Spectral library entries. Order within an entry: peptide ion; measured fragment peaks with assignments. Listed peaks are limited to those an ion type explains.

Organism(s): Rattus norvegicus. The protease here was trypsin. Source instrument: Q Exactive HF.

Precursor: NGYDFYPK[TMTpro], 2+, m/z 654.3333
120.081;26.7 imm F
136.076;27.0 imm Y
144.077;4.6 a2
172.072;10.5 b2
279.098;3.2 internal-YD
305.214;7.6 intact tag
318.109;5.4 b3-NH3
335.135;10.5 b3
336.119;5.6 internal-GYD
432.152;3.3 b4-H2O
433.135;5.4 b4-NH3
450.162;7.5 b4
451.320;19.8 y1
548.373;100.0 y2
711.437;14.1 y3
Chance of being right: 99%

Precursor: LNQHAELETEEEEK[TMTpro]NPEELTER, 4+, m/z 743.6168
175.119;10.2 y1
213.087;7.2 internal-ET-H2O
231.097;10.2 internal-ET
241.082;8.6 internal-EE-H2O
259.092;10.2 internal-EE
305.214;15.5 intact tag
405.209;7.6 y3
493.251;6.8 b4
518.293;12.5 y4
562.352;7.3 internal-EK[TMTpro]
564.289;10.8 b5
647.336;26.6 y5
691.396;6.9 internal-EEK[TMTpro]
693.331;33.3 b6
758.369;7.2 y6-H2O
776.379;18.9 y6
778.422;7.8 a7
806.415;26.0 b7
855.417;11.4 y7-H2O
873.431;100.0 y7
935.458;30.4 b8
987.474;23.0 y8
1018.495;15.4 b9-H2O
1036.507;14.2 b9
1147.537;12.7 b10-H2O
1165.549;12.1 b10
1294.592;9.4 b11
1419.777;21.4 y9
1531.795;6.7 y10-NH3
1548.819;17.0 y10
1659.842;7.7 y11-H2O
1677.861;20.3 y11
1788.884;12.2 y12-H2O
1806.904;21.1 y12
1917.927;7.0 y13-H2O
1935.945;11.0 y13
2036.990;16.2 y14
2099.023;9.2 b15
Chance of being right: 99%